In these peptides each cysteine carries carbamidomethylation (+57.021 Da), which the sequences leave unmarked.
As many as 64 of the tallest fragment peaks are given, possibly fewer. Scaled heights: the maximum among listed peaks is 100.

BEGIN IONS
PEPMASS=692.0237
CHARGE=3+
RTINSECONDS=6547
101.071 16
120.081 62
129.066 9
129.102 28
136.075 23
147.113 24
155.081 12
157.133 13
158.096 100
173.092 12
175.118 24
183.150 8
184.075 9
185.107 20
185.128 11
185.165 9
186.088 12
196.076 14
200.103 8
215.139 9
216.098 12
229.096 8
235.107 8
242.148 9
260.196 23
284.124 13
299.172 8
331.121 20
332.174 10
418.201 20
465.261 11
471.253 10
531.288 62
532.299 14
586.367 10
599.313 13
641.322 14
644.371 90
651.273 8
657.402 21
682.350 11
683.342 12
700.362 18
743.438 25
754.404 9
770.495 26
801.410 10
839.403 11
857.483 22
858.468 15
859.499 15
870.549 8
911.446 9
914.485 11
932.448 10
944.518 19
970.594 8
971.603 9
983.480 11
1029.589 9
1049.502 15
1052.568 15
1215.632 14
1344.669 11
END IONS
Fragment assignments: imm(Q) at 101.071; imm(F) at 120.081; b2-18 at 155.081; b2 at 173.092; y1 at 175.118; internal PAD at 284.124; internal ANL at 299.172; y3 at 418.201; b5 at 471.253; y4 at 531.288; b6 at 599.313; y5 at 644.371; b7-18 at 682.350; b7 at 700.362; y6 at 743.438; y7 at 857.483; y8 at 944.518; b10 at 983.480
Putative peptide: ATANLQTPADFSNVILQDR
Conf.: 0.99
Monoisotopic mass: 2073.0491 Da
Cleavages seen: 12 of 18

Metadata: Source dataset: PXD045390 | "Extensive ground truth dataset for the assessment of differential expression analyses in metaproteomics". FASP (pure cultures, matrix 1) or S-Trap (matrices 2, 3) lysis and tryptic digestion, C18 desalting; peptides mixed at defined ratios; 1 µg on 75 cm C18 nanoLC, 140 min gradient, Orbitrap Exploris 480 DDA top15. Digestion of the proteins employed trypsin. MS2 spectra: HCD, acquired on Orbitrap Exploris 480.